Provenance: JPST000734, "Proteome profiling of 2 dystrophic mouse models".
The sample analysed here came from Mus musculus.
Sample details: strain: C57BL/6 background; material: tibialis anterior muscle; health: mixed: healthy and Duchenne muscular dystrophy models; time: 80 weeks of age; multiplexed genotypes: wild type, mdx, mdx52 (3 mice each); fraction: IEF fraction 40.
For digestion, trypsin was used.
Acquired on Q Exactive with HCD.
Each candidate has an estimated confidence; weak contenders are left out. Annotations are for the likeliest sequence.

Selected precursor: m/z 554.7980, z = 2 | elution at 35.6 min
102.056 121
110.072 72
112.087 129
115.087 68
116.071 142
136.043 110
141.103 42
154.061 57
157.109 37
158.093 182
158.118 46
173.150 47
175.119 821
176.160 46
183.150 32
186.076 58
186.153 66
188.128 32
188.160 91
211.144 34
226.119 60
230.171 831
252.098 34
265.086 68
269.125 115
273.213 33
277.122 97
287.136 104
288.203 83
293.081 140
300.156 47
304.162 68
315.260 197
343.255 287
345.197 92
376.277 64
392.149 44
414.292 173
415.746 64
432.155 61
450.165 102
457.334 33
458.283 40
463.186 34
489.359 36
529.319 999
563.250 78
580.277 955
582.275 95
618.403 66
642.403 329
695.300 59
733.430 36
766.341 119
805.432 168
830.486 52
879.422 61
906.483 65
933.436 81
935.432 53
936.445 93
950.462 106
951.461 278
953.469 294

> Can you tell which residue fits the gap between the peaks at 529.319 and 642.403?
The residue matching the gap of 113.084 is leucine or isoleucine (L/I), residue mass 113.084.

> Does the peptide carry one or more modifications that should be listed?
Yes. To report: a TMT 6/10/11-plex tag on the N-terminus and dioxidation on M5.

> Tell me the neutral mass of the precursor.
1107.581 Da, the result of (m/z minus 1.00728) times 2.

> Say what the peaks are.
immonium E = 102.056; immonium R-NH3 = 112.087; y1-H2O = 157.109; y1-NH3 = 158.093; y1 = 175.119; tag ion = 230.171; internal M(diox)E-CO = 265.086; internal LM(diox) = 277.122; y2-NH3 = 287.136; internal M(diox)E = 293.081; internal ADL = 300.156; y2 = 304.162; a1 = 315.260; b1 = 343.255; internal DLM(diox) = 392.149; b2 = 414.292; y3-NH3 = 450.165; internal ADLM(diox) = 463.186; b3 = 529.319; y4-NH3 = 563.250; y4 = 580.277; b4 = 642.403; y5 = 695.300; y6 = 766.341; b5 = 805.432

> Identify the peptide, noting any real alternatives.
(tmt)-LADLM(diox)ER
Chance of being right: 0.90
Competing matches: none close